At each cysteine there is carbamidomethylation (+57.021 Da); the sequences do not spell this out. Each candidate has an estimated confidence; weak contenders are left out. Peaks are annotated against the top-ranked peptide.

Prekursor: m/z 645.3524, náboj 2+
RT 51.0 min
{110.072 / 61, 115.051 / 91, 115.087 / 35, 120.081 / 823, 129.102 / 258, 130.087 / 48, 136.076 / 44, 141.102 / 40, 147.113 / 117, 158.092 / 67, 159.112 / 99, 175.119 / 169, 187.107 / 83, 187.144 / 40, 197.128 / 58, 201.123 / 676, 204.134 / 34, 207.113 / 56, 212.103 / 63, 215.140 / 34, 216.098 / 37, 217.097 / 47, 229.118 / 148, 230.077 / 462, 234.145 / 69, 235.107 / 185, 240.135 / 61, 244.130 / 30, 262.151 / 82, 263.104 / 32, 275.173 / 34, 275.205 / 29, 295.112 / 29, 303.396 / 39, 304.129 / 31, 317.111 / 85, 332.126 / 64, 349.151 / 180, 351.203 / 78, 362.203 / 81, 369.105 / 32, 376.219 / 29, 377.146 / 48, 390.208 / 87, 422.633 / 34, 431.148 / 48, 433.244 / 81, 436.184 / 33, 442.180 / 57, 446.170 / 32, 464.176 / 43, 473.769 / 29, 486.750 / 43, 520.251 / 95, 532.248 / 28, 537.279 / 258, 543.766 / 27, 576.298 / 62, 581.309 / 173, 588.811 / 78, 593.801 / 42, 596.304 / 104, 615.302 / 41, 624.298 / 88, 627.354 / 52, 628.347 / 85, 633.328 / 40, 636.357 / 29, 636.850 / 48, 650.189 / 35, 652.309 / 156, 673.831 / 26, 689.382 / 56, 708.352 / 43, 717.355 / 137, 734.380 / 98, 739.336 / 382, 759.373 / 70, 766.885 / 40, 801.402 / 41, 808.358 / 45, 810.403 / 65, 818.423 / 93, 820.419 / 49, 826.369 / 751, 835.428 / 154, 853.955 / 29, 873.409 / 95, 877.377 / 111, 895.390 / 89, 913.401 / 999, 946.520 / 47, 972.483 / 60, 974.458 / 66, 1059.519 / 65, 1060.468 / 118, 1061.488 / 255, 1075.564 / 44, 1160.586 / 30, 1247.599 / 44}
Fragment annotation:
ion	m/z
y1	147.113
y2	234.145
y4	376.219
y6	576.298
y7	689.382
y8	818.423
y9	946.520
y9 2+	473.769
y10	1075.564
y11 2+	588.811
b2	215.140
y1-H2O	129.102
y1-NH3	130.087
y8-NH3	801.402
b2-H2O	197.128
a2	187.144
First choice: LTEKELAEAASK, probability 0.90
Formula: C55H96N14O21
Calculated monoisotopic mass: 1288.6874 Da
Error: +2.2 ppm
Explained intensity: 10%
Cleavages seen: 9 of 11
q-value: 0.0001
Measured neutral mass: 1288.690 Da
Residues the ladder does not order: A7-E8

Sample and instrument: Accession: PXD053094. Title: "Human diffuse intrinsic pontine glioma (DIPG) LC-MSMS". Source species: Homo sapiens. The sample: material: anti-Flag immunoprecipitate from whole-cell lysate; extract: Flag affinity pull-down, SDS-PAGE gel bands. Proteins were proteolysed with trypsin. The fragmentation method was HCD, and the measurements were made on Q Exactive HF.